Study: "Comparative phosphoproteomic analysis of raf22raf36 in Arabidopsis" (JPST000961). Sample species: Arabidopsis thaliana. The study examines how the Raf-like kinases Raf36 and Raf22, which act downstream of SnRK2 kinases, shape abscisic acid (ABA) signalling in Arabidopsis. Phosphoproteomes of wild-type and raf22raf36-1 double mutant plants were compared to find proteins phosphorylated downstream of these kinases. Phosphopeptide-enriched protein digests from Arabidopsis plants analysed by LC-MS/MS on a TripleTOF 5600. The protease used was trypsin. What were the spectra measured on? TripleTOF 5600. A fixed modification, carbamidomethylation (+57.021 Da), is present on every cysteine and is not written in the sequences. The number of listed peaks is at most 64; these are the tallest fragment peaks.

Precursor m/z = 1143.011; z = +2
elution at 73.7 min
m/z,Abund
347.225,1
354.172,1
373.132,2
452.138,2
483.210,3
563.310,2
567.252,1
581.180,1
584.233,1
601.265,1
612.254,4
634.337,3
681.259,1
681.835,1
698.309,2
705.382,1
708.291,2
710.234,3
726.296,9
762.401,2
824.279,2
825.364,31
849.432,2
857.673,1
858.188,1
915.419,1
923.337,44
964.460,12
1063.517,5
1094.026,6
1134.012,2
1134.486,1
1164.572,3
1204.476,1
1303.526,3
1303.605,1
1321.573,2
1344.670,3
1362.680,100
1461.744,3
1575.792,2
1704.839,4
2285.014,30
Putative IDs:
* [Acetyl]-S[Phospho]IEEENVPTTVDSGAADTTVK 99%
Elemental formula: C91H150N23O43P; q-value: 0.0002; Neutral mass: 2284.007 Da; Residues whose order the peaks leave open: S1-E3, P8-T9, D17-T18, T19-K21
Explained peaks: 1362.680 y14+ | 923.337 b7+ | 825.364 b7-H3PO4+ | 2285.014 parent+ | 964.460 y10+ | 726.296 b6-H3PO4+ | 1094.026 parent-H3PO4++ | 1063.517 y11+ | 1704.839 y17+ | 612.254 b5-H3PO4+ | 483.210 b4-H3PO4+ | 710.234 b5+ | 1164.572 y12+ | 1344.670 y14-H2O+ | 634.337 y6+ | 1461.744 y15+ | 1303.526 b11-H2O+ | 824.279 b6+ | 849.432 y9+ | 563.310 y5+ | 1134.012 parent-H2O++ | 762.401 y8+ | 1321.573 b11+ | 1575.792 y16+ | 452.138 b3+ | 705.382 y7+ | 1204.476 b10-H2O+ | 354.172 b3-H3PO4+ | 581.180 b4+ | 681.835 y14++ | 1134.486 parent-NH3++ | 347.225 y3+